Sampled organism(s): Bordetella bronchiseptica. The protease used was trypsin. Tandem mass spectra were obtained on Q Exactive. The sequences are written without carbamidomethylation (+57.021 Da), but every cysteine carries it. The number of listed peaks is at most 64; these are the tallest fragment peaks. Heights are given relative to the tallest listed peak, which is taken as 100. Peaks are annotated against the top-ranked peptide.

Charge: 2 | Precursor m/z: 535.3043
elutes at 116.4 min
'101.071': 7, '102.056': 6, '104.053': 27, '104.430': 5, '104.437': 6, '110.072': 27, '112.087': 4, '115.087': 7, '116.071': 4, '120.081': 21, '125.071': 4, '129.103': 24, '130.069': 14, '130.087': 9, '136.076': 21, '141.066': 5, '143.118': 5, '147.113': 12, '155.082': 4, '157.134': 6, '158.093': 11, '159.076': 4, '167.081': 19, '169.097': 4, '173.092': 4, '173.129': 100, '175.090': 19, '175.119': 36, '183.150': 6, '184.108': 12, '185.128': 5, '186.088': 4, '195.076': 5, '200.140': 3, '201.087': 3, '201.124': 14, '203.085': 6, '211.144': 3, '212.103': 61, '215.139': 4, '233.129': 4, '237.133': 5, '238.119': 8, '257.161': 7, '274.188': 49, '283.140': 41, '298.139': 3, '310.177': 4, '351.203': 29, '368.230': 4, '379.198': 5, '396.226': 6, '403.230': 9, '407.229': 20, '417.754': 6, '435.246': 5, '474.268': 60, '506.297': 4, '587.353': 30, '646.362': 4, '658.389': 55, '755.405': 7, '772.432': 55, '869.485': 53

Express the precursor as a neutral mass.
Evaluating 2 × (m/z − 1.00728) gives 1068.594 Da.

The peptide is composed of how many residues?
The peptide is 10 residues long.

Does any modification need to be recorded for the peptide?
No, none to report.

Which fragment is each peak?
[(102.056, "imm E"), (112.087, "imm R-NH3"), (157.134, "int. AI-CO"), (158.093, "y1-NH3"), (173.092, "int. AE-CO"), (173.129, "a2"), (175.119, "y1"), (183.150, "int. LP-CO"), (184.108, "int. PN-CO"), (185.128, "int. AI"), (186.088, "int. NA"), (201.087, "int. AE"), (201.124, "b2"), (211.144, "int. LP"), (212.103, "int. PN"), (257.161, "y2-NH3"), (274.188, "y2"), (283.140, "int. PNA"), (396.226, "int. LPNA"), (403.230, "y3"), (435.246, "y8²⁺"), (474.268, "y4"), (587.353, "y5"), (658.389, "y6"), (755.405, "y7-NH3"), (772.432, "y7"), (869.485, "y8")]

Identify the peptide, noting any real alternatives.
SLPNAIAEVR, confident